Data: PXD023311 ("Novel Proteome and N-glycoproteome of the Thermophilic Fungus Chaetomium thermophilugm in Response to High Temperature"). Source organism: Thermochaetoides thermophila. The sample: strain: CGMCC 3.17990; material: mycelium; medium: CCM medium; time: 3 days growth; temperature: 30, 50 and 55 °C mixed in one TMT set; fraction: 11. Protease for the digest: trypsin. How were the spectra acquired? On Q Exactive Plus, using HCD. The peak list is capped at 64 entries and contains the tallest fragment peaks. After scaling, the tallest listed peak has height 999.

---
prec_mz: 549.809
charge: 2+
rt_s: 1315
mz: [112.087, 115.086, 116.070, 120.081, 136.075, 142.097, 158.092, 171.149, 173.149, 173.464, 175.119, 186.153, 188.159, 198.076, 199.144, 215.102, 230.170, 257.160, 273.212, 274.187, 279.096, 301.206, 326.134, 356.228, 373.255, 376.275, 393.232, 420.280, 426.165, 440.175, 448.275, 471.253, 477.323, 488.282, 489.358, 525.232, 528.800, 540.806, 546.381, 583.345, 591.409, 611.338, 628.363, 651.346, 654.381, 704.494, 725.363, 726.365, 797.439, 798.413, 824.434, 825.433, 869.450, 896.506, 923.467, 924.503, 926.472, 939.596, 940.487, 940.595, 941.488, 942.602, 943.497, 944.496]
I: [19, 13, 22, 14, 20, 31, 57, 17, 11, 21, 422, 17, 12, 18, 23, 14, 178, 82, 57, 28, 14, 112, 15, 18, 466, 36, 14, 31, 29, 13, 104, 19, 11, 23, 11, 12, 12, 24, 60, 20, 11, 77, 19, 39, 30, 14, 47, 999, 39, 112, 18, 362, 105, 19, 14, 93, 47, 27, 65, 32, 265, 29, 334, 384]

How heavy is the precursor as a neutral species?
Mass (neutral) 1097.603 Da, computed as (m/z − 1.00728) × 2.

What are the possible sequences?
(+229.16)-AFYDVVR - 99%

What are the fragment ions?
175.119 → y_1 +R
274.187 → y_2 +V
373.255 → y_3 +V
488.282 → y_4 +D
651.346 → y_5 +Y
798.413 → y_6 +F
301.206 → b_1 +(+229.16)-A
448.275 → b_2 +F
611.338 → b_3 +Y
726.365 → b_4 +D
825.433 → b_5 +V
924.503 → b_6 +V
158.092 → y_1-NH3
257.160 → y_2-NH3
356.228 → y_3-NH3
471.253 → y_4-NH3
273.212 → a_1
420.280 → a_2
583.345 → a_3
797.439 → a_5
896.506 → a_6
540.806 → precursor-H2O^2
171.149 → internal-VV-CO
199.144 → internal-VV
215.102 → internal-DV
279.096 → internal-YD
426.165 → internal-FYD
525.232 → internal-FYDV
112.087 → immonium R-NH3
120.081 → immonium F
136.075 → immonium Y
230.170 → tag ion

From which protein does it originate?
Ras-like protein (CTHT_0051640, G0SDF9, Chaetomium thermophilum), residues 176 to 182.

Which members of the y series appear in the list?
y1, y2, y3, y4, y5 and y6.

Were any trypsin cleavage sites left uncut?
No missed sites.